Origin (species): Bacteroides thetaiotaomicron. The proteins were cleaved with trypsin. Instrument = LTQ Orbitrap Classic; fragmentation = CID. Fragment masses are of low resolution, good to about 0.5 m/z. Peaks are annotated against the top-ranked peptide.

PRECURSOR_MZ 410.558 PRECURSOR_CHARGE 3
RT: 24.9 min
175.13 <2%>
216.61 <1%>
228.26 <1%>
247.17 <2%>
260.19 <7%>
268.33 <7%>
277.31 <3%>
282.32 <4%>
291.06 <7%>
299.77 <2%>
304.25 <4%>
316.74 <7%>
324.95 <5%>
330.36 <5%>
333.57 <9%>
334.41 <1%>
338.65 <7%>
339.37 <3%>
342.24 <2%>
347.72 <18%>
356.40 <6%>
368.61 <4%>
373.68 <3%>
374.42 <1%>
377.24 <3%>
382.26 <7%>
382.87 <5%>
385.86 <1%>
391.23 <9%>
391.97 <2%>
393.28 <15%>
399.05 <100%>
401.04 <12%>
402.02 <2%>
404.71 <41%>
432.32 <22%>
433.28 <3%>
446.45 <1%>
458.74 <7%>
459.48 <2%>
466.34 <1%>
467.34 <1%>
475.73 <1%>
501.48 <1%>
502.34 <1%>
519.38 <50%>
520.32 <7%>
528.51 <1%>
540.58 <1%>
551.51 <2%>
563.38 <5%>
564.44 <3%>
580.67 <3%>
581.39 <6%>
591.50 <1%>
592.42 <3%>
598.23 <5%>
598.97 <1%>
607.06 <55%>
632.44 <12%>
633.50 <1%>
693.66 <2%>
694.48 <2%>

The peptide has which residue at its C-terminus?
Arginine [R].

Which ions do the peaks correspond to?
175.13 y1
304.25 y2
432.32 y3
519.38 y4
632.44 y5
316.74 y5 2+
356.40 b6 2+
404.71 precursor-H2O 3+
433.28 y3 isotope
520.32 y4 isotope
633.50 y5 isotope

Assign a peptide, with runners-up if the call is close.
QKNLNLSQER (confident)

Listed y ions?
y1, y2, y3, y4 and y5.

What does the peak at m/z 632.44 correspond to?
The peak at m/z 632.44 belongs to y5, i.e. the last 5 residues (LSQER), charge 1+.